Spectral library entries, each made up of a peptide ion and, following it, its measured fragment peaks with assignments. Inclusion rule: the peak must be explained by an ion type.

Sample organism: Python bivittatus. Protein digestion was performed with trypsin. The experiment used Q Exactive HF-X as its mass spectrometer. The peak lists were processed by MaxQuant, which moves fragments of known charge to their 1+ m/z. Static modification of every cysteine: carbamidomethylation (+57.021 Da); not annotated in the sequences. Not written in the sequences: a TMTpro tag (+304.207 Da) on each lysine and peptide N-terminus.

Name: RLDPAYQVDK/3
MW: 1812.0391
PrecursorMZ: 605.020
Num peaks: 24
136.08 14 imm. Y
169.10 3 internal-PA
231.16 3 b1²⁺
292.13 3 internal-YQ
305.21 15 whole tag
451.32 20 y1
460.22 3 internal-PAYQ
461.32 3 b1
559.29 4 internal-PAYQV
566.35 14 y2
665.42 9 y3
672.40 12 b3-NH3
689.43 100 b3
776.44 3 y4-NH3
829.52 3 a5
840.49 5 b5-NH3
857.51 6 b5
1020.58 9 b6
1120.64 4 a7
1121.65 4 a7 iso1
1124.63 10 y7
1148.64 4 b7
1362.73 3 b9
1363.73 4 b9 iso1
Estimated confidence: high